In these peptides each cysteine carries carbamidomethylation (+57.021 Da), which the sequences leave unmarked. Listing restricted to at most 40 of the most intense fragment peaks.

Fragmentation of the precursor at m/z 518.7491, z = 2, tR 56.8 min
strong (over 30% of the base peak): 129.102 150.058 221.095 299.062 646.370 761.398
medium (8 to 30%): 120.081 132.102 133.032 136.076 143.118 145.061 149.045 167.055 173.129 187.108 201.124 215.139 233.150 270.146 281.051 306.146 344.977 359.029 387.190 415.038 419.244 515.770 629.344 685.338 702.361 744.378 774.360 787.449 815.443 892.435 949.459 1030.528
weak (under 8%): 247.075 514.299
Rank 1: SGMDQVRLM
Conf.: secure, 99%
Also possible: n/a
Calculated monoisotopic mass: 1035.4841 Da
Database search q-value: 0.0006
From protein: Presequence protease, mitochondrial (PITRM1, Q5JRX3)
Residues: 741-749
Protein's organism: Homo sapiens
Measured neutral mass: 1035.484 Da
Cleavage: one end was not made by the enzyme
Fragment ions:
b2+: 145.061
y1+: 150.058
y3+: 419.244
y5-NH3+: 629.344
y5+: 646.370
y6-NH3+: 744.378
y6+: 761.398
b7+: 774.360
y7+: 892.435
y8+: 949.459

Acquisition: The sample comes from Homo sapiens. The protease here was chymotrypsin. The fragmentation method was HCD, and the measurements were made on Orbitrap Eclipse.